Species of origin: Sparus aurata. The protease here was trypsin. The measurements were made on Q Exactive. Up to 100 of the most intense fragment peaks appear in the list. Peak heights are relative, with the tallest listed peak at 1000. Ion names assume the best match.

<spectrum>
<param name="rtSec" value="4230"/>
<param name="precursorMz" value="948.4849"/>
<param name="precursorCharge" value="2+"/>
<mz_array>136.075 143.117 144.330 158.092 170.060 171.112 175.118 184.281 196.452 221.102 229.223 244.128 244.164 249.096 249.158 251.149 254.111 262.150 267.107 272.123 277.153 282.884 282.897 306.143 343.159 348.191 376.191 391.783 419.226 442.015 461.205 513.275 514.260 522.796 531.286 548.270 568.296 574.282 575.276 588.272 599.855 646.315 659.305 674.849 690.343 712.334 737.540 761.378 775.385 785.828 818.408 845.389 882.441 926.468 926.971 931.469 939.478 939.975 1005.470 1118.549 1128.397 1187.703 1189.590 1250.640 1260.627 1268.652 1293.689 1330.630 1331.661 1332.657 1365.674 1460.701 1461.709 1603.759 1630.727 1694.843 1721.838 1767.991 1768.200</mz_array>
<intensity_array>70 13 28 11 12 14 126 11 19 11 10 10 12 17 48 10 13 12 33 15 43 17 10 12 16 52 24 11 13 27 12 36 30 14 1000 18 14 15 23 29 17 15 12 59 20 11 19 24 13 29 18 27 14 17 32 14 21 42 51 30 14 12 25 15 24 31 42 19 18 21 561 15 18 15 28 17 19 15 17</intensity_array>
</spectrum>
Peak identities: 175.118 y1, 531.286 y5, 646.315 y6, 568.296 y10^2, 674.849 y13^2, 277.153 b2, 348.191 b3, 419.226 b4, 548.270 b5, 690.343 b7, 761.378 b8, 1250.640 b12, 1365.674 b13, 775.385 b15^2, 1721.838 b17, 158.092 y1-NH3, 513.275 y5-H2O, 514.260 y5-NH3, 1005.470 y9-NH3, 1118.549 y10-NH3, 1189.590 y11-NH3, 1260.627 y12-NH3, 1331.661 y13-NH3, 1460.701 y14-NH3, 249.158 a2, 939.478 prec-H2O^2, 939.975 prec-NH3^2, 143.117 IG-CO internal, 171.112 IG internal, 254.111 AAE-H2O internal, 272.123 AAE internal, 306.143 YAA internal, 343.159 AAEA internal, 136.075 immonium Y, 1332.657 y13-NH3+i, 1461.709 y14-NH3+i
Matches: {"LYAAEAAAIGYRDPSTAR": 0.99}
Theoretical neutral mass: 1894.9537 Da; Error: +0.8 ppm; Backbone bonds with an ion: 10 of 17; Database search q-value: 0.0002; Species: Sparus aurata; Stretches of unproven order: L1-Y2, I9-R12, P14-S15, T16-A17